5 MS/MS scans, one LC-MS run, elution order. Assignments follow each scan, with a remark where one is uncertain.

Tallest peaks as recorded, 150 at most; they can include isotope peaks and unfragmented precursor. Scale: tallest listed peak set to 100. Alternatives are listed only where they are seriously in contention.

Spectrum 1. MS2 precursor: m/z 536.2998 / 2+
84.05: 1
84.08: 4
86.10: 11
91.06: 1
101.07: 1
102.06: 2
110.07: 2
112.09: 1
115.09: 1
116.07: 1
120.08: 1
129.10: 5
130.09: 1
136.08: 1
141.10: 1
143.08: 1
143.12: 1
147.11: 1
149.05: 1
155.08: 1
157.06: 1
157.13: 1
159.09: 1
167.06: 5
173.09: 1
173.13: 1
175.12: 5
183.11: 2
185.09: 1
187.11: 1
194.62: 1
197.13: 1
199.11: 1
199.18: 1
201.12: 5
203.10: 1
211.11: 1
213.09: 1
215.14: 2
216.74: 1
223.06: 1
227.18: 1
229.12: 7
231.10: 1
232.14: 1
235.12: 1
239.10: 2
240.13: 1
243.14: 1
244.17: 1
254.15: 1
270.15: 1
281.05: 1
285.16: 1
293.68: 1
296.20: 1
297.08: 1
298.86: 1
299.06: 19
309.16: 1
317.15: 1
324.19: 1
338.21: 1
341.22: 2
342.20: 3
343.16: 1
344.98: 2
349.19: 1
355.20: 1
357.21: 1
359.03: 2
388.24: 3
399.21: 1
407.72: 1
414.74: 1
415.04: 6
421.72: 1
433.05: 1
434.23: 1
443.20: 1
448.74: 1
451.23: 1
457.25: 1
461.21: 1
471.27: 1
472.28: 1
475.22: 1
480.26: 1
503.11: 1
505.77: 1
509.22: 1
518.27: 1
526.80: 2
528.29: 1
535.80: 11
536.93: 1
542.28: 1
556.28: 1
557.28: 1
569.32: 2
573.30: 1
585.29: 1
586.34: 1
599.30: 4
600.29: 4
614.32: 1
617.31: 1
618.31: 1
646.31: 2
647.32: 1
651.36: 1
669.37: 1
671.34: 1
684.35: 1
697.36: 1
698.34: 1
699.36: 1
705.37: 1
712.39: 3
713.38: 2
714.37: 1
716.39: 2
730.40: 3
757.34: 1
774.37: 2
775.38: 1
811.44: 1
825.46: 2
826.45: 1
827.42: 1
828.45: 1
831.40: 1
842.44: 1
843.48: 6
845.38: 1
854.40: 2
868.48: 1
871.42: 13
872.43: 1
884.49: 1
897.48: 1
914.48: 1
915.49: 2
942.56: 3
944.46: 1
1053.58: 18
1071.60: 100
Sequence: EVIIGGDGRR
Confidence: probable
Explained intensity: 51%
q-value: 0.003
Order taken from the database: G5-D7, G8-R9
Explained peaks: 175.12 y1, 388.24 y3, 617.31 y6, 309.16 y6^2, 730.40 y7, 843.48 y8, 942.56 y9, 229.12 b2, 342.20 b3, 684.35 b7, 897.48 b9, 542.28 y5-H2O, 599.30 y6-H2O, 600.29 y6-NH3, 712.39 y7-H2O, 713.38 y7-NH3, 211.11 b2-H2O, 324.19 b3-H2O, 102.06 a1, 201.12 a2, 1071.60 precursor, 341.22 internal-IIGG, 343.16 internal-IGGD, 84.05 immonium E-H2O, 86.10 immonium L/I, 112.09 immonium R-NH3

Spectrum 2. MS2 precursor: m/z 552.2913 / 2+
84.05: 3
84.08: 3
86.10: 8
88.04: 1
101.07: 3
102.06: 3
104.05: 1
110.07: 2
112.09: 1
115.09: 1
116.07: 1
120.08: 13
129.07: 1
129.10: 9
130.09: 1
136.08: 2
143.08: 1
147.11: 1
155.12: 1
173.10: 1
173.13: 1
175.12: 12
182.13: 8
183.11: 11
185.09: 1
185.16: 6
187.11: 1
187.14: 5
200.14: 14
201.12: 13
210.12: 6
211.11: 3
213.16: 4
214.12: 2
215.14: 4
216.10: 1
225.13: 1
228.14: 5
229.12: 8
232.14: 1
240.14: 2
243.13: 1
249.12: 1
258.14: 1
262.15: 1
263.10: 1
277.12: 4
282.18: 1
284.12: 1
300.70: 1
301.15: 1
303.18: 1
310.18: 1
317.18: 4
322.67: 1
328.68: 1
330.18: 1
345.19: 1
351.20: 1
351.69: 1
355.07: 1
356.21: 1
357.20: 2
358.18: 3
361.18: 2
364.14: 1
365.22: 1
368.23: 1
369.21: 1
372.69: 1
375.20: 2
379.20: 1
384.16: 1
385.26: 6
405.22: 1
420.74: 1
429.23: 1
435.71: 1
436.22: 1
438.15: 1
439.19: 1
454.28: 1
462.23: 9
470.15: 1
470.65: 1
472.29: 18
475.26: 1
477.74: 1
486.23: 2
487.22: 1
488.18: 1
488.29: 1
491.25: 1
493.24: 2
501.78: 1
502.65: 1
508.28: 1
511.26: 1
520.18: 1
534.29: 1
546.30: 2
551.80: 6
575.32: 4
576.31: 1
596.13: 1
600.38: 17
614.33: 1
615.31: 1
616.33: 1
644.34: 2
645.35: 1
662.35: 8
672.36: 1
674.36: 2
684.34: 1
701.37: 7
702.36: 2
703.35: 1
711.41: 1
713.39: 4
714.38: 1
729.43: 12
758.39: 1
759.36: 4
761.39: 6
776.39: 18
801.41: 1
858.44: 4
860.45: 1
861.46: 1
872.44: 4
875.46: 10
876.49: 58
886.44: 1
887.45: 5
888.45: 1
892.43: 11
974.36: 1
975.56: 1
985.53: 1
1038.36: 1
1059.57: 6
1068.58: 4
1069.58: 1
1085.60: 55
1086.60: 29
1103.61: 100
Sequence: EVVNSITGER
Confidence: probable
Explained intensity: 17%
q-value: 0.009
Order taken from the database: E1-V2, G8-E9
Explained peaks: 175.12 y1, 361.18 y3, 462.23 y4, 575.32 y5, 662.35 y6, 776.39 y7, 875.46 y8, 229.12 b2, 644.34 y6-H2O, 322.67 y6-H2O^2, 758.39 y7-H2O, 759.36 y7-NH3, 429.23 y8-H2O^2, 211.11 b2-H2O, 310.18 b3-H2O, 511.26 b5-H2O, 102.06 a1, 201.12 a2, 84.05 immonium E-H2O, 86.10 immonium L/I, 112.09 immonium R-NH3, 576.31 y5 13C, 645.35 y6-H2O 13C

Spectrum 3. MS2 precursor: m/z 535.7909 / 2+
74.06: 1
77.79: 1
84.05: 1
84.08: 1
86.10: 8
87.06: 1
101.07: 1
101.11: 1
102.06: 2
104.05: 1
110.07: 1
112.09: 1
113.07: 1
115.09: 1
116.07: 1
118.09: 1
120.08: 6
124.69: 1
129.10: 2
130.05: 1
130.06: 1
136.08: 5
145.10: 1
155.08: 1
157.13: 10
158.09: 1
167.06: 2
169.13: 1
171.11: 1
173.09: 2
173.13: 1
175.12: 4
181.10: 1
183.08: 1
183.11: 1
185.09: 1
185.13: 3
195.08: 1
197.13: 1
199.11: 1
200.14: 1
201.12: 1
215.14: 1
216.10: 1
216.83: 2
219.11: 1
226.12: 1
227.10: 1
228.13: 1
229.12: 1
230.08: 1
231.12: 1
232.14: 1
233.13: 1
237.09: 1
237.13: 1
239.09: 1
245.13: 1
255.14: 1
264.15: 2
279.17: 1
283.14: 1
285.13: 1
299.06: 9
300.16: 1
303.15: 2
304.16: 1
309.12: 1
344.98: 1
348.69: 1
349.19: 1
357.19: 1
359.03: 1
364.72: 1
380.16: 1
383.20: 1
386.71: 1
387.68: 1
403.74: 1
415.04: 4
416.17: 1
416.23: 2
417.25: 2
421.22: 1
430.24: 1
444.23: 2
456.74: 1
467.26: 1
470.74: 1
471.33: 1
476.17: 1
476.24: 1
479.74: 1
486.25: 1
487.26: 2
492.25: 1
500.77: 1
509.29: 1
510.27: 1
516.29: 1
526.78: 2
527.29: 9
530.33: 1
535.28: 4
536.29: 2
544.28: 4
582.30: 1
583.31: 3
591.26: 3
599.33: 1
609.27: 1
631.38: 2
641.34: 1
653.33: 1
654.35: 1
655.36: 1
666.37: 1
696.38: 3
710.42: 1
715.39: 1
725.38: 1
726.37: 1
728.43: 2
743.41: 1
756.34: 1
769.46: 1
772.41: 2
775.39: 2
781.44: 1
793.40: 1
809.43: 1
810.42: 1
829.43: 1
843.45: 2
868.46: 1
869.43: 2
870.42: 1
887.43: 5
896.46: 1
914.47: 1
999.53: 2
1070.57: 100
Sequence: AVAFGHALER
Confidence: uncertain
Explained peaks: 175.12 y1, 304.16 y2, 417.25 y3, 829.43 y7, 999.53 y9, 171.11 b2, 583.31 b6, 896.46 b9, 158.09 y1-NH3, 526.78 precursor-H2O^2, 1070.57 precursor, 84.05 immonium E-H2O, 86.10 immonium L/I, 102.06 immonium E, 110.07 immonium H, 112.09 immonium R-NH3, 120.08 immonium F
Further peaks fit a co-eluting peptide: ALDGGNKHFL, charge 2, m/z 536.28; its peaks: 185.13 b2, 279.17 y2, 300.16 b3, 416.23 y3, 715.39 y6, 772.41 y7, 793.40 b8, 887.43 y8

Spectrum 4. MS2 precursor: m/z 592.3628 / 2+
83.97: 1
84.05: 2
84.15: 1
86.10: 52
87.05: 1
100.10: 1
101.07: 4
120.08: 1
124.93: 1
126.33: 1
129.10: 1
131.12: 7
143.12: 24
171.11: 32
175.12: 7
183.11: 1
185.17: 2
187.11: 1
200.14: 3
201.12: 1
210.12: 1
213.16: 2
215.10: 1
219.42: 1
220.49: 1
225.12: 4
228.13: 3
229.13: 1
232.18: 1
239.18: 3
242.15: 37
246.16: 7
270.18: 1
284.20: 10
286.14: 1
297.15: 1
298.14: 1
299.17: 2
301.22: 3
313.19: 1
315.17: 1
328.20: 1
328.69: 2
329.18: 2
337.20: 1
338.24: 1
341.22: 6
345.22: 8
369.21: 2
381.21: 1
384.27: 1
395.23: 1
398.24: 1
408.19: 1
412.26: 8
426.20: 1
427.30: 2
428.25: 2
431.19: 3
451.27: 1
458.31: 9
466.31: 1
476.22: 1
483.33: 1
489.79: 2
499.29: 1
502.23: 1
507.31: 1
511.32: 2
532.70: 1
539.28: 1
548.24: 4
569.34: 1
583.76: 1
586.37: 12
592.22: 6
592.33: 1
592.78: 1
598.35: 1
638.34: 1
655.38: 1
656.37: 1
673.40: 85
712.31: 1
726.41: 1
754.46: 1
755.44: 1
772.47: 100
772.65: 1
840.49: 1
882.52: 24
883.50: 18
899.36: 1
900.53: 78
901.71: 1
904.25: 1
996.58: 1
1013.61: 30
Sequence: AVIQVSQIVAR
Confidence: secure
Explained intensity: 90%
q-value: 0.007
Order taken from the database: A1-V2
Explained peaks: 175.12 y1, 246.16 y2, 345.22 y3, 458.31 y4, 586.37 y5, 673.40 y6, 337.20 y6^2, 772.47 y7, 900.53 y8, 1013.61 y9, 507.31 y9^2, 171.11 b2, 284.20 b3, 412.26 b4, 511.32 b5, 598.35 b6, 726.41 b7, 229.13 y2-NH3, 328.20 y3-NH3, 569.34 y5-NH3, 656.37 y6-NH3, 328.69 y6-NH3^2, 754.46 y7-H2O, 755.44 y7-NH3, 882.52 y8-H2O, 883.50 y8-NH3, 996.58 y9-NH3, 395.23 b4-NH3, 143.12 a2, 483.33 a5, 185.17 internal-VI-CO, 187.11 internal-VS, 200.14 internal-QV-CO, 213.16 internal-VI, 228.13 internal-QV, 242.15 internal-IQ, 297.15 internal-QVS-H2O, 315.17 internal-QVS, 329.18 internal-SQI, 341.22 internal-VIQ, 428.25 internal-IQVS, 84.05 immonium Q-NH3, 86.10 immonium L/I, 101.07 immonium Q

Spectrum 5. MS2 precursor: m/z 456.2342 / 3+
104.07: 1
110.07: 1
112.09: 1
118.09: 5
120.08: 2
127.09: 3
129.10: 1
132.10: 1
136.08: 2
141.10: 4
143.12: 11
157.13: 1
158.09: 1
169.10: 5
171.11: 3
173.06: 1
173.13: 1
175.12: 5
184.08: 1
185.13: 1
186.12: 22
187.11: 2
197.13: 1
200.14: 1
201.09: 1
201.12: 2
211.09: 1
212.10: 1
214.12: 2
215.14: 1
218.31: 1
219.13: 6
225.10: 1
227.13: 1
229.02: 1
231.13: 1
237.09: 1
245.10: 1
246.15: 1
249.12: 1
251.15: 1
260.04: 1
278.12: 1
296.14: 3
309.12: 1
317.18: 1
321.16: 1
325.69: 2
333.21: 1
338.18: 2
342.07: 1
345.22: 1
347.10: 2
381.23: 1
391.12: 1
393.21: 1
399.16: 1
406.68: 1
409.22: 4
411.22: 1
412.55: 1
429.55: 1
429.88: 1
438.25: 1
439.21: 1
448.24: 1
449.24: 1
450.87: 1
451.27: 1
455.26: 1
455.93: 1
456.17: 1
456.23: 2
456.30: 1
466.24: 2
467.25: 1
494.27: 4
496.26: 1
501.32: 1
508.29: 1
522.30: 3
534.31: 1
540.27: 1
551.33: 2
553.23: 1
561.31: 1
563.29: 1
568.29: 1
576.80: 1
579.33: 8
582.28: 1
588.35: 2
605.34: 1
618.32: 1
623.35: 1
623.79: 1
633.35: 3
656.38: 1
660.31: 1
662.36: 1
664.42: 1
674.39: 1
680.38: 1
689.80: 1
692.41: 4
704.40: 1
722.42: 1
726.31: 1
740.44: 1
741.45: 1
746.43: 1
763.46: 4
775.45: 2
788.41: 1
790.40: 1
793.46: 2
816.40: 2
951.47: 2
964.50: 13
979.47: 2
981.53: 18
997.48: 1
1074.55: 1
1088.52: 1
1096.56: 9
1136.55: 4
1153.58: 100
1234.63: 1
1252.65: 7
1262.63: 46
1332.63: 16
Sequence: no confident match

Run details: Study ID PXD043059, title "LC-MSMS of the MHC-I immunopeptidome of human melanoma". The sample was sourced from Homo sapiens. Recorded for this sample: extract: MHC class I immunoprecipitated peptides. The experiment did not involve protease digestion of the sample. Instrument = orbitrap.